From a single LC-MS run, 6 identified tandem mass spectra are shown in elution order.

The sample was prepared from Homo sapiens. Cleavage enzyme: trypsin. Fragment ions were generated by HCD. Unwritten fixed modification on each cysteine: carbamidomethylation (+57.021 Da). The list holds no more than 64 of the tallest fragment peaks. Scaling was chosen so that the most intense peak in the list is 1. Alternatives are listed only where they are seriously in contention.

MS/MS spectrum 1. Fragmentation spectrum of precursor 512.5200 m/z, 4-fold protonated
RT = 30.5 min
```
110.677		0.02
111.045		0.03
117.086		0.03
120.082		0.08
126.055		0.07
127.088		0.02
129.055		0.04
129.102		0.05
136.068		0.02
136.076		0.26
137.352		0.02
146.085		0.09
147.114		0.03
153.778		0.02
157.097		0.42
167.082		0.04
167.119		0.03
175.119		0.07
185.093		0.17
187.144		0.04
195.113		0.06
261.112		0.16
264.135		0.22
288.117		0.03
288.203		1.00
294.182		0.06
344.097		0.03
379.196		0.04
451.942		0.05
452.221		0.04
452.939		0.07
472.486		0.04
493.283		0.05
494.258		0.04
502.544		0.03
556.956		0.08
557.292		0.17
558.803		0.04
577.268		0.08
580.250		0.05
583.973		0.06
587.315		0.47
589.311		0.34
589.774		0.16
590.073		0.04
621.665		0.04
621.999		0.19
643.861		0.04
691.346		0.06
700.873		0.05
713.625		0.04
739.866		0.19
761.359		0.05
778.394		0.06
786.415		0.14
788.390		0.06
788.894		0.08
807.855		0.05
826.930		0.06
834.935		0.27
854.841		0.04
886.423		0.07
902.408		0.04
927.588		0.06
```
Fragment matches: 175.119 (y1 +R), 288.203 (y2 +L), 493.283 (y8²⁺), 558.803 (y9²⁺ +M), 587.315 (y10²⁺ +G), 643.861 (y11²⁺ +L), 700.873 (y12²⁺ +N), 786.415 (y15²⁺ +GGG), 834.935 (y16²⁺ +P), 556.956 (y16³⁺), 589.311 (y17³⁺ +P), 621.665 (y18³⁺ +P), 185.093 (b2 +SP), 379.196 (b4 +PP), 761.359 (b9), 167.082 (b2-H2O), 264.135 (b3-H2O), 157.097 (a2), 167.119 (internal PP-CO), 195.113 (internal PP)
ID: SPPPPGGGNLGMNSRKPDLR 99%
Calculated monoisotopic mass: 2046.0429 Da
Explained intensity: 55%
Bond coverage: 11 of 19
Protein: Myocyte-specific enhancer factor 2A (MEF2A, Q02078)
Position in protein: 255-274
Organism: Homo sapiens
Residues the ladder does not order: S1-P2, N13-D18

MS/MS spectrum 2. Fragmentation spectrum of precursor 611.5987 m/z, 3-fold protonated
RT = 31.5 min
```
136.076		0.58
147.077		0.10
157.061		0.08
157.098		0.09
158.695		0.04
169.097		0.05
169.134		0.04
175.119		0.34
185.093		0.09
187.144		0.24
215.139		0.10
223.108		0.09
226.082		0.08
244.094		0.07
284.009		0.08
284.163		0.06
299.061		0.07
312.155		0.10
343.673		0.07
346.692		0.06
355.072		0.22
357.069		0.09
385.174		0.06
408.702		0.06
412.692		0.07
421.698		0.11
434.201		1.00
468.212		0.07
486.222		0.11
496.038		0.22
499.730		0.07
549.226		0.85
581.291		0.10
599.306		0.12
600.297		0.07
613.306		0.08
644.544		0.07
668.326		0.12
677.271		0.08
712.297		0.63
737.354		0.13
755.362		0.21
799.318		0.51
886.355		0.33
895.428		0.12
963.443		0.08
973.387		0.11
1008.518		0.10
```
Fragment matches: 175.119 (y1 +R), 434.201 (y4 +GSD), 549.226 (y5 +D), 712.297 (y6 +Y), 799.318 (y7 +S), 886.355 (y8 +S), 973.387 (y9 +S), 185.093 (b2 +SP), 284.163 (b3 +V), 486.222 (b5 +DS), 599.306 (b6 +L), 468.212 (b5-H2O), 581.291 (b6-H2O), 668.326 (b7-H2O), 755.362 (b8-H2O), 157.098 (a2), 312.155 (internal PVD), 136.076 (Y immonium)
ID: SPVDSLSSSSSSYDGSDR 99%
Calculated monoisotopic mass: 1831.7708 Da
Explained intensity: 66%
Bond coverage: 11 of 17
Protein: Myocyte-specific enhancer factor 2A (MEF2A, Q02078)
Position in protein: 453-470
Organism: Homo sapiens
Residues the ladder does not order: S1-P2, D4-S5, G15-D17

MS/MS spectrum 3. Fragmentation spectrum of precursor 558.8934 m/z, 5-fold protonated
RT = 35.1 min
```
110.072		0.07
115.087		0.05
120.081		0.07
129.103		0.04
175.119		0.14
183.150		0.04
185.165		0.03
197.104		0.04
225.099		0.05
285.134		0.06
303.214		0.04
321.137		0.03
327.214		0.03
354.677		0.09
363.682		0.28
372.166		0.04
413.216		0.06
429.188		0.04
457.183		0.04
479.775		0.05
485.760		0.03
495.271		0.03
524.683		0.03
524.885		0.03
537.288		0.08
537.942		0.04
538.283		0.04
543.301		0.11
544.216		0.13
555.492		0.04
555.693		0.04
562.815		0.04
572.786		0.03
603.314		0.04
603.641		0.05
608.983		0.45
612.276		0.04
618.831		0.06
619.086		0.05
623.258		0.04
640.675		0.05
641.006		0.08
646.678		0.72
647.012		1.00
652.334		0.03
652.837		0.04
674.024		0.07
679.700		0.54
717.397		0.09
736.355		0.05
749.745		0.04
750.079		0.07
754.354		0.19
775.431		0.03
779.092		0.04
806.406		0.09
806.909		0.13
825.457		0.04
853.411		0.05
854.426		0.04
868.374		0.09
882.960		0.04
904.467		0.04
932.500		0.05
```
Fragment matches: 175.119 (y1 +R), 303.214 (y2 +K), 479.775 (y8²⁺), 537.288 (y9²⁺ +D), 652.334 (y11²⁺ +TE), 806.406 (y14²⁺ +PPN), 537.942 (y14³⁺), 608.983 (y16³⁺ +GR), 646.678 (y17³⁺ +L), 679.700 (y18³⁺ +V), 717.397 (y19³⁺ +I), 749.745 (y20³⁺ +P), 457.183 (b4), 544.216 (b5 +S), 321.137 (b6²⁺ +P), 754.354 (b7 +I), 623.258 (b6-H2O), 429.188 (a4), 555.492 (precursor-NH3⁵⁺), 197.104 (internal HS-CO), 225.099 (internal HS), 285.134 (internal FH), 327.214 (internal LGR), 372.166 (internal FHS), 110.072 (H immonium), 120.081 (F immonium), 555.693 (precursor-NH3⁵⁺ 13C), 647.012 (y17³⁺ 13C), 652.837 (y11²⁺ 13C), 750.079 (y20³⁺ 13C), 806.909 (y14²⁺ 13C)
ID: GDFHSPIVLGRPPNTEDRESPSVKR 99%
Calculated monoisotopic mass: 2789.4209 Da
Explained intensity: 71%
Bond coverage: 12 of 24
Protein: Myocyte-specific enhancer factor 2A (MEF2A, Q02078)
Position in protein: 475-499
Organism: Homo sapiens
Residues the ladder does not order: G1-H4, G10-R11, P12-N14, T15-E16, R18-V23

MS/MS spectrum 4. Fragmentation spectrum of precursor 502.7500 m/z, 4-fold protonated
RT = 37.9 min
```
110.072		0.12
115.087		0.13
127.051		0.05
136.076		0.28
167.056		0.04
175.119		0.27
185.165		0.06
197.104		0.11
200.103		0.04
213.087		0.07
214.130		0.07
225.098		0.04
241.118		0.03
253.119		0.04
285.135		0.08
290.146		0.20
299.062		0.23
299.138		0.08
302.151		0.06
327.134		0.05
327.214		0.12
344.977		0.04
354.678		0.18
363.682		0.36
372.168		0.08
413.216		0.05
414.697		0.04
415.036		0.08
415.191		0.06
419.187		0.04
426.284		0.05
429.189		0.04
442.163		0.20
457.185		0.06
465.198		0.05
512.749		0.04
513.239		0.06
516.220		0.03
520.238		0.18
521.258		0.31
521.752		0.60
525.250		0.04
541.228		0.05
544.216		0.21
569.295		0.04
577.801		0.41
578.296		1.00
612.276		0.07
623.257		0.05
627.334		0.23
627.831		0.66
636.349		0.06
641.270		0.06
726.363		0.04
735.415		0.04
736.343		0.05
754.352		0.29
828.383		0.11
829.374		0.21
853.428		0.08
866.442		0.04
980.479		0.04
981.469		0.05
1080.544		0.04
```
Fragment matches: 175.119 (y1 +R), 290.146 (y2 +D), 419.187 (y3 +E), 520.238 (y4 +T), 829.374 (y7 +PPN[Deamidated]), 415.191 (y7²⁺), 521.752 (y9²⁺ +GR), 578.296 (y10²⁺ +L), 627.831 (y11²⁺ +V), 457.185 (b4), 544.216 (b5 +S), 641.270 (b6 +P), 754.352 (b7 +I), 853.428 (b8 +V), 512.749 (y9-H2O²⁺), 513.239 (y9-NH3²⁺), 569.295 (y10-H2O²⁺), 623.257 (b6-H2O), 736.343 (b7-H2O), 429.189 (a4), 516.220 (a5), 726.363 (a7), 197.104 (internal HS-CO), 213.087 (internal PN[Deamidated]), 214.130 (internal GR), 225.098 (internal HS), 285.135 (internal FH), 327.214 (internal LGR), 372.168 (internal FHS), 426.284 (internal VLGR), 110.072 (H immonium)
ID: GDFHSPIVLGRPPN[Deamidated]TEDR 85%
Calculated monoisotopic mass: 2006.9810 Da
Explained intensity: 59%
Bond coverage: 11 of 17
Protein: Myocyte-specific enhancer factor 2A (MEF2A, Q02078)
Position in protein: 475-492
Organism: Homo sapiens
Residues the ladder does not order: G1-H4, G10-R11, P12-N14

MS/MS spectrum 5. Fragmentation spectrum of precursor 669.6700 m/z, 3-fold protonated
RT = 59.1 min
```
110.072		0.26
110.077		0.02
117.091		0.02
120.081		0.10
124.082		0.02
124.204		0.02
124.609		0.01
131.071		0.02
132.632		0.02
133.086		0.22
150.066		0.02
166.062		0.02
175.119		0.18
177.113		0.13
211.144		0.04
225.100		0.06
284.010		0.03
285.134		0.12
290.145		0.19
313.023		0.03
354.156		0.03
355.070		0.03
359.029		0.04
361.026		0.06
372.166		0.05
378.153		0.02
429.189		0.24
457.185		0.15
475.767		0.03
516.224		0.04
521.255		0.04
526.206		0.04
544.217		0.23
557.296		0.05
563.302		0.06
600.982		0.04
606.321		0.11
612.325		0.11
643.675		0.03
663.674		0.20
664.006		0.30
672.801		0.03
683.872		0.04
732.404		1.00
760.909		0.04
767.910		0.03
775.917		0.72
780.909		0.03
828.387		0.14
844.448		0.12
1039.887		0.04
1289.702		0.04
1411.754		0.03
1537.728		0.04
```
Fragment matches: 175.119 (y1 +R), 290.145 (y2 +D), 828.387 (y7), 521.255 (y9²⁺ +GR), 683.872 (y12²⁺ +IVL), 732.404 (y13²⁺ +P), 775.917 (y14²⁺ +S), 844.448 (y15²⁺ +H), 563.302 (y15³⁺), 612.325 (y16³⁺ +F), 457.185 (b4), 544.217 (b5 +S), 526.206 (b5-H2O), 429.189 (a4), 516.224 (a5), 663.674 (precursor-H2O³⁺), 664.006 (precursor-NH3³⁺), 211.144 (internal PI), 225.100 (internal HS), 285.134 (internal FH), 354.156 (internal FHS-H2O), 372.166 (internal FHS), 110.072 (H immonium), 120.081 (F immonium)
ID: GDFHSPIVLGRPPNTEDR 90%
Calculated monoisotopic mass: 2005.9970 Da
Explained intensity: 77%
Bond coverage: 9 of 17
Protein: Myocyte-specific enhancer factor 2A (MEF2A, Q02078)
Position in protein: 475-492
Organism: Homo sapiens
Residues the ladder does not order: G1-D2, I7-L9, G10-R11, P12-E16

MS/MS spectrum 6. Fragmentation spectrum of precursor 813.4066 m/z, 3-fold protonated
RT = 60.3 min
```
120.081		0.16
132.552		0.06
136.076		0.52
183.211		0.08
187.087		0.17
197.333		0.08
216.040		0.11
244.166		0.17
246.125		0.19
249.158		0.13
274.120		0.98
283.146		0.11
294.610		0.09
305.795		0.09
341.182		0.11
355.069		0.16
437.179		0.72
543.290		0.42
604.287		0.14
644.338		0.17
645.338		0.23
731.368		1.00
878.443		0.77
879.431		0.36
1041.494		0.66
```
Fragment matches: 244.166 (y2 +PK), 543.290 (y5 +GQN), 644.338 (y6 +T), 731.368 (y7 +S), 878.443 (y8 +F), 1041.494 (y9 +Y), 274.120 (b2 +SW), 437.179 (b3 +Y), 341.182 (y3-NH3), 879.431 (y16-H2O²⁺), 645.338 (b5-H2O), 246.125 (a2), 120.081 (F immonium), 136.076 (Y immonium)
ID: SWYILGNSYLSLYFSTGQNPK 90%
Calculated monoisotopic mass: 2437.1954 Da
Explained intensity: 84%
Bond coverage: 8 of 20
Protein: Tetratricopeptide repeat protein 5 (TTC5, Q8N0Z6)
Position in protein: 181-201
Organism: Homo sapiens
Residues the ladder does not order: S1-W2, I4-L12, G17-N19, P20-K21